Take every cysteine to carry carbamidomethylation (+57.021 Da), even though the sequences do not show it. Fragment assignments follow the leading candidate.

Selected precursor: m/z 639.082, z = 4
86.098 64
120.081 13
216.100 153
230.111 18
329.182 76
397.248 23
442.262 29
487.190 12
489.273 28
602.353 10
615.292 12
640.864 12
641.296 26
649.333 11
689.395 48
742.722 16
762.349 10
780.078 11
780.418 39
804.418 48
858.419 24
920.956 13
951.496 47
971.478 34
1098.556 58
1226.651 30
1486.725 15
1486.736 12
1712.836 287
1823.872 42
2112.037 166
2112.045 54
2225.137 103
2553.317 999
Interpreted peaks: 489.273 [y4+], 602.353 [y5+], 689.395 [y6+], 804.418 [y7+], 951.496 [y8+], 1098.556 [y9+], 1226.651 [y10+], 1486.736 [y12+], 1712.836 [y14+], 920.956 [y15++], 971.478 [y16++], 2112.045 [y18+], 2225.137 [y19+], 780.078 [y20+++], 216.100 [b2+], 329.182 [b3+], 442.262 [b4+], 1823.872 [y15-NH3+], 2553.317 [p+], 230.111 [internal-TQ], 487.190 [internal-PEME], 762.349 [internal-PEMEKF], 86.098 [imm(L/I)], 120.081 [imm(F)]
Sequence: TNLLGLTQPEMEKFFDSIGEKR
ID confidence: 99%
Not ruled out: -
Chemical formula: C113H181N29O36S
Theoretical neutral mass: 2552.2945 Da
Explained intensity: 87%
Backbone bonds with an ion: 14 of 21
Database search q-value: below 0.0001
Organism: Pseudomonas fluorescens

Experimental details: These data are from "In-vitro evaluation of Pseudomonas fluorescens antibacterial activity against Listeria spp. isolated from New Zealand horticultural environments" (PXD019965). Organism of origin: Pseudomonas fluorescens. Cultures grown 24 h in BHI broth, pelleted; whole-cell lysates urea-denatured, cysteines alkylated with iodoacetamide, trypsin digested; nanoLC-MS/MS on TripleTOF 6600 with information-dependent acquisition, ProteinPilot search against UniProt P. fluorescens. The sample: material: cells; medium: BHI broth; time: 24 h growth; extract: whole-cell lysate, tryptic digest. The digesting enzyme was trypsin. Data acquired on TripleTOF 6600.